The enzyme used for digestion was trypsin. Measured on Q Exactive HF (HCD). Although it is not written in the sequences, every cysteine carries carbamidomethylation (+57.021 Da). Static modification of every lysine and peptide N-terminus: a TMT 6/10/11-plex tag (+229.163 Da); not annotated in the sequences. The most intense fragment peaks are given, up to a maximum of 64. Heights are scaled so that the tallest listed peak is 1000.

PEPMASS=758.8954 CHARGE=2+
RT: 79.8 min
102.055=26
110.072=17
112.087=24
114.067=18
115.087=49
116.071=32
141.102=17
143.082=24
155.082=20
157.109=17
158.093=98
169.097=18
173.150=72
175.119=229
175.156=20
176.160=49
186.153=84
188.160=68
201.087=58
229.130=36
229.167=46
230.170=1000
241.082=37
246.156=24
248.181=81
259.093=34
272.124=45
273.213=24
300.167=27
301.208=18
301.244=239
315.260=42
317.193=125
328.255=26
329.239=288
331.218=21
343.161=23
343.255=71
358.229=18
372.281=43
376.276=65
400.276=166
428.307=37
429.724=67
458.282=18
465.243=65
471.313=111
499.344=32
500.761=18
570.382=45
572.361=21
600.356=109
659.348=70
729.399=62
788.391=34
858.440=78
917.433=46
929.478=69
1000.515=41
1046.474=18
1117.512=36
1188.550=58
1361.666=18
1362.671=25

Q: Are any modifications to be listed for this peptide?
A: No, none.

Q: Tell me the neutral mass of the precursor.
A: (m/z − 1.00728) × 2 = 1515.776 Da.

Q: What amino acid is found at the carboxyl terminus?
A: Arginine, i.e. R.

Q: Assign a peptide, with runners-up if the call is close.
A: VAAEEEAAAEAAR - 0.99

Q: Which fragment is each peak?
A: cleaved tag (230.170); b1+ (329.239); a1+ (301.244); y1+ (175.119); b2+ (400.276); y3+ (317.193); b3+ (471.313); b4+ (600.356); y1-NH3+ (158.093); b6+ (858.440); y7+ (659.348); b7+ (929.478); b5+ (729.399); y12+ (1188.550); int. AE (201.087); int. AA-CO (115.087); y9+ (917.433); int. AAE (272.124); a2+ (372.281); b8+ (1000.515); int. EE-H2O (241.082); y11+ (1117.512); y2-NH3+ (229.130); y8+ (788.391); int. EE (259.093); y3-NH3+ (300.167); imm. E (102.055); int. AA (143.082); y2+ (246.156); imm. R-NH3 (112.087); int. EAAA (343.161); a4+ (572.361); y10+ (1046.474); y1-H2O+ (157.109)